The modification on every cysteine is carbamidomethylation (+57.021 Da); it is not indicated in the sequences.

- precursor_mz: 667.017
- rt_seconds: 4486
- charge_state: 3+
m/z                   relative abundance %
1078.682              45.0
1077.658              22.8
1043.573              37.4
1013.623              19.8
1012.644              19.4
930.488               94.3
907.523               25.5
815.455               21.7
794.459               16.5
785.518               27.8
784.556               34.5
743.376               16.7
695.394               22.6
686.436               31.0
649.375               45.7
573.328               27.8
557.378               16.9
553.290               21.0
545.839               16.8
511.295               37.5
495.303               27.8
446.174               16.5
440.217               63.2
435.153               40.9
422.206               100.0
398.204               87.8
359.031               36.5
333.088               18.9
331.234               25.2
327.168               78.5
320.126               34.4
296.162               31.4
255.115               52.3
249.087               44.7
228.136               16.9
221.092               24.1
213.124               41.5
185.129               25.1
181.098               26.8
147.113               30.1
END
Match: [+27.9949]-ALNALCDGLIDELNQALK [90%]
Theoretical neutral mass: 1998.0092 Da; Share of listed intensity explained: 37%; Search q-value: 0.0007; Source protein: Enoyl-CoA hydratase, mitochondrial (ECHS1, P30084); Protein's organism: Homo sapiens; Measured neutral mass: 1998.029 Da; Stretches of unproven order: A1-L2, C6-L9, E12-L13, N14-Q15, A16-L17
Peak annotations:
- y1, 147.113
- a2, 185.129
- b2, 213.124
- b3, 327.168
- y3, 331.234
- internal CDG, 333.088
- b4, 398.204
- b5, 511.295
- y5, 573.328
- y7, 815.455
- y8, 930.488
- y9, 1043.573

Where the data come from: Sample organism: Homo sapiens. Conditions of this sample: material: kidney biopsy, formalin-fixed paraffin-embedded; clinical group: focal segmental glomerulosclerosis (children). Cleaved with trypsin. Spectra were acquired by HCD fragmentation; the instrument was Q Exactive HF.